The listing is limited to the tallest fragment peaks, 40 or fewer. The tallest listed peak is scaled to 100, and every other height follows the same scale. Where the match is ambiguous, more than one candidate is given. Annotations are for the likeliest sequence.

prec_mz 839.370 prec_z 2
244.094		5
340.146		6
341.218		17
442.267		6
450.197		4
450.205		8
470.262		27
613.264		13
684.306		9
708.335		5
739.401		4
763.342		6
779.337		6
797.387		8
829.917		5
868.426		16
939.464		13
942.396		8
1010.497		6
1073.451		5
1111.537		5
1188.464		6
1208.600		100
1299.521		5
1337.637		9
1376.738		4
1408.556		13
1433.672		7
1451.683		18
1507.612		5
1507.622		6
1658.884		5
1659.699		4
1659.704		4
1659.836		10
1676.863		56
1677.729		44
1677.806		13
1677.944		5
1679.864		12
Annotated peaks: 779.337 (y6+), 942.396 (y7+ +Y), 1073.451 (y8+ +M), 1188.464 (y9+ +D), 1408.556 (y11+ +GY), 1507.622 (y12+ +V), 1677.729 (parent+)
Ranked matches: {"LGVGYDMYLDDM[Oxidation]NR": 0.80, "LGVGYDM[Oxidation]YLDDMNR": 0.05}
Positional isomers that this scan does not fully resolve.
Protein: Type IX secretion system protein PorV domain-containing protein (D1631_08170, A0A3M7LDE2)
Position in protein: 242-255
Neutral mass: 1676.725 Da
Apparently also in the isolation window: IINEPTAAALAYGMDK [z=2] - 341.218 (b3+), 450.205 (y4+), 470.262 (b4+), 613.264 (y5+), 684.306 (y6+), 739.401 (b7+), 797.387 (y7+), 868.426 (y8+), 939.464 (y9+), 1010.497 (y10+), 1208.600 (y12+), 1337.637 (y13+), 1451.683 (y14+)

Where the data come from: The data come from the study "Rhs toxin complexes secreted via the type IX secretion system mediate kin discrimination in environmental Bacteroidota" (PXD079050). This one is from Chryseobacterium nematophagum. The sample: material: culture supernatant (secreted proteins); time: overnight culture; extract: TCA precipitation. enzyme=trypsin. Acquired on timsTOF HT.